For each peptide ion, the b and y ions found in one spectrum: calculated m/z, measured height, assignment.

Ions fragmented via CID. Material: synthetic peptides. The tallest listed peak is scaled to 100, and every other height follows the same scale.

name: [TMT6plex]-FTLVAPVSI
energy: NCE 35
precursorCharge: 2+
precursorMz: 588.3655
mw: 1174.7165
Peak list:
[219.134, 9] [y2] | [415.255, 71] [y4] | [478.286, 2] [b2] | [486.292, 27] [y5] | [690.439, 32] [b4] | [761.476, 100] [b5] |
[957.597, 23] [b7] | [1044.629, 1] [b8]
END

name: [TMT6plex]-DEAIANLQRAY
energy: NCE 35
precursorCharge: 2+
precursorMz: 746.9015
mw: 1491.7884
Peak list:
[345.197, 39] [b1] | [409.219, 5] [y3] | [474.240, 40] [b2] | [537.278, 8] [y4] | [545.277, 47] [b3] | [620.846, 100] [b9++] |
[650.362, 13] [y5] | [656.365, 46] [b10++] | [658.361, 64] [b4] | [729.398, 40] [b5] | [764.405, 20] [y6] | [835.442, 49] [y7] |
[843.441, 53] [b6] | [948.526, 31] [y8] | [956.525, 34] [b7] | [1019.563, 60] [y9] | [1084.584, 21] [b8] | [1148.606, 56] [y10]
END

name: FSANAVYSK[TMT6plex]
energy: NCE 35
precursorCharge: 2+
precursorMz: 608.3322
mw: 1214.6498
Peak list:
[376.276, 22] [y1] | [420.188, 4] [b4] | [455.763, 3] [y6++] | [463.308, 39] [y2] | [491.225, 14] [b5] | [534.798, 2] [y8++] |
[590.293, 43] [b6] | [626.371, 100] [y3] | [725.440, 39] [y4] | [753.357, 13] [b7] | [796.477, 11] [y5] | [840.389, 5] [b8] |
[910.520, 3] [y6]
END

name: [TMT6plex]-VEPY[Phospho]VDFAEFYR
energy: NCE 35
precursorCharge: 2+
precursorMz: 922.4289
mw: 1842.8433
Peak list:
[329.239, 29] [b1] | [338.182, 3] [y2] | [416.703, 2] [y6++] | [458.281, 73] [b2] | [474.217, 18] [y7++] | [485.251, 14] [y3] |
[523.751, 3] [y8++] | [555.334, 12] [b3] | [614.293, 6] [y4] | [645.266, 2] [y9++] | [685.330, 15] [y5] | [693.792, 8] [y10++] |
[758.313, 4] [y11++] | [798.364, 17] [b4] | [832.399, 97] [y6] | [897.432, 18] [b5] | [947.426, 10] [y7] | [1012.459, 59] [b6] |
[1046.494, 12] [y8] | [1159.527, 13] [b7] | [1230.565, 6] [b8] | [1289.524, 14] [y9] | [1359.607, 15] [b9] | [1386.577, 100] [y10] |
[1506.676, 5] [b10] | [1515.619, 14] [y11] | [1669.739, 6] [b11]
END

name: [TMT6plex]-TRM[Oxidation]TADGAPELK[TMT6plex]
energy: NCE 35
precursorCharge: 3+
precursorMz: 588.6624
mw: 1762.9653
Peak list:
[244.163, 2] [b2++] | [317.681, 1] [b3++] | [358.231, 35] [y4++] | [376.276, 17] [y1] | [393.750, 5] [y5++] | [461.237, 100] [b6++] |
[479.774, 10] [y7++] | [487.319, 2] [b2] | [489.360, 41] [y2] | [525.266, 33] [b8++] | [573.792, 6] [b9++] | [618.402, 11] [y3] |
[638.314, 14] [b10++] | [639.334, 2] [y10++] | [694.856, 6] [b11++] | [715.455, 49] [y4] | [717.385, 4] [y11++] | [786.492, 4] [y5] |
[806.439, 1] [b5] | [843.514, 73] [y6] | [921.466, 2] [b6] | [958.541, 2] [y7] | [1049.525, 11] [b8]
END

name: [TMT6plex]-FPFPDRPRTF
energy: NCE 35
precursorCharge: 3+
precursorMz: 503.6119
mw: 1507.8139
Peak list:
[166.086, 3] [y1] | [260.648, 1] [y4++] | [267.134, 2] [y2] | [338.698, 100] [y5++] | [377.239, 41] [b1] | [396.212, 1] [y6++] |
[423.235, 2] [y3] | [444.738, 4] [y7++] | [474.291, 5] [b2] | [495.274, 14] [b6++] | [518.272, 1] [y8++] | [520.288, 18] [y4] |
[566.799, 16] [y9++] | [621.360, 32] [b3] | [672.375, 4] [b9++] | [676.389, 32] [y5] | [833.440, 36] [b5]
END